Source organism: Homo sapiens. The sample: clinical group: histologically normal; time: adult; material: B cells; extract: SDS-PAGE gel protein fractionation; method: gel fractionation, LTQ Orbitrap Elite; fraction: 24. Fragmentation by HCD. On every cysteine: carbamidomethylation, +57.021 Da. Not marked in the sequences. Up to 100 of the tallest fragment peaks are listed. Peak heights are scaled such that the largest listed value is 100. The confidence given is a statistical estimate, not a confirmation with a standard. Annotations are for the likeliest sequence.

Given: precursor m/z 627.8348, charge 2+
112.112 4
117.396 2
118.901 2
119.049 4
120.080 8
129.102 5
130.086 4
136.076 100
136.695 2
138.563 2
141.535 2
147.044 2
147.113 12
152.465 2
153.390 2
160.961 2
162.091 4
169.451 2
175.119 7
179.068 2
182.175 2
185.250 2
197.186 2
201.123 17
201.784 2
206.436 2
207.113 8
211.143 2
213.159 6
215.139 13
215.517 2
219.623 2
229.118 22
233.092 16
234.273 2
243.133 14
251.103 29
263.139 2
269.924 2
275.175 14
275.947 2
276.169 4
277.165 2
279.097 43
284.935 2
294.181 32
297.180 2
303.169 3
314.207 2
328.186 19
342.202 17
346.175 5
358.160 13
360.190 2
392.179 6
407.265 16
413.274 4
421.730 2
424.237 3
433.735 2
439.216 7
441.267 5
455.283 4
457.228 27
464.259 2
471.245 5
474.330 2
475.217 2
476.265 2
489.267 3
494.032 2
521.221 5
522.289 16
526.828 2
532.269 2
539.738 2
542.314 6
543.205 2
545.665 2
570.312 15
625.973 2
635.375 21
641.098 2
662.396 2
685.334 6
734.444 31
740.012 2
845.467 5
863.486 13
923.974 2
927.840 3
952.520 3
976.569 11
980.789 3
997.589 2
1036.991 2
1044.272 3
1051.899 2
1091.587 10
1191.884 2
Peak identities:
y1: 147.113
y2: 294.181
y3: 407.265
y4: 522.289
y5: 635.375
y6: 734.444
y7: 863.486
y8: 976.569
y9: 1091.587
b2: 279.097
b3: 392.179
b4: 521.221
y1-H2O: 129.102
y1-NH3: 130.086
y2-H2O: 276.169
a2: 251.103
DL-CO internal: 201.123
VI internal: 213.159
LE-CO internal: 215.139
DL internal: 229.118
LE internal: 243.133
VID internal: 328.186
LEV internal: 342.202
DLE internal: 358.160
VIDI internal: 441.267
LEVI internal: 455.283
DLEV internal: 457.228
IDIF internal: 489.267
imm F: 120.080
imm Y: 136.076
Possible sequences:
1. YDLEVIDIFK: 99%
PTMs: none | Monoisotopic mass: 1253.6544 Da | Stretches of unproven order: none